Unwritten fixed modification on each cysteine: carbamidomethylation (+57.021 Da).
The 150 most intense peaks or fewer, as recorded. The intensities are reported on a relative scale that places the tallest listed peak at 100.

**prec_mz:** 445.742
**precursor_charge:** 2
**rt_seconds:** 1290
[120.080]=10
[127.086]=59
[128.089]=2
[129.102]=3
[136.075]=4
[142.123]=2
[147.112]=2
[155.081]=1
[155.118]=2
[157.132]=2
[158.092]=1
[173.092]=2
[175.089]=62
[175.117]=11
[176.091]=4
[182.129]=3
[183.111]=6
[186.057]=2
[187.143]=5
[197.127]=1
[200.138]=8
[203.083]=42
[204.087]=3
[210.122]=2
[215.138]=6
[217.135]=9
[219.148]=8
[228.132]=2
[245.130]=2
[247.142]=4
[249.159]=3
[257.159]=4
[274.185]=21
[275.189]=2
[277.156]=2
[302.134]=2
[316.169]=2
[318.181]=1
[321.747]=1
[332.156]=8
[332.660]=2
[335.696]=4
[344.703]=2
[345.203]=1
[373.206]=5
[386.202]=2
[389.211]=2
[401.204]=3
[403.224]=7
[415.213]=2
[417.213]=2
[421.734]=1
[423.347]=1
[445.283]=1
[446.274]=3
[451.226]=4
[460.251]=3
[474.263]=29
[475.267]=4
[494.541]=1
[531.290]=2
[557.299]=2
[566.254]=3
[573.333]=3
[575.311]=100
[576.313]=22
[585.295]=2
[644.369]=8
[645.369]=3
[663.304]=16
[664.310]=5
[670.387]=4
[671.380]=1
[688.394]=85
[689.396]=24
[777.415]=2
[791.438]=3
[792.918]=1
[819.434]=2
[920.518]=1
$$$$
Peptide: AMITAEVR (prob. 99%)
Intensity explained: 69%
Bond coverage: 7 of 7
Observed mass: 889.469 Da
Order not shown by the fragments: none
Fragment matches: internal TA-H2O = 155.08, y1-NH3 = 158.09, internal TA = 173.09, a2 = 175.09, y1 = 175.12, a2 isotope = 176.09, internal IT-CO = 187.14, internal IT-H2O = 197.13, b2 = 203.08, b2 isotope = 204.09, internal IT = 215.14, internal MI-CO = 217.14, internal MI = 245.13, y2-NH3 = 257.16, y2 = 274.19, y2 isotope = 275.19, internal TAE = 302.13, b3 = 316.17, y6-H2O++ = 335.70, y6++ = 344.70, y6++ isotope = 345.20, y3-NH3 = 386.20, y3 = 403.22, internal ITAE = 415.21, b4 = 417.21, y4 = 474.26, y4 isotope = 475.27, y5-H2O = 557.30, y5 = 575.31, y5 isotope = 576.31, y6-H2O = 670.39, y6 = 688.39, y6 isotope = 689.40, y7 = 819.43

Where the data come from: Enzyme: trypsin. For these measurements the instrument was Orbitrap Exploris 480 and fragmentation was done by HCD.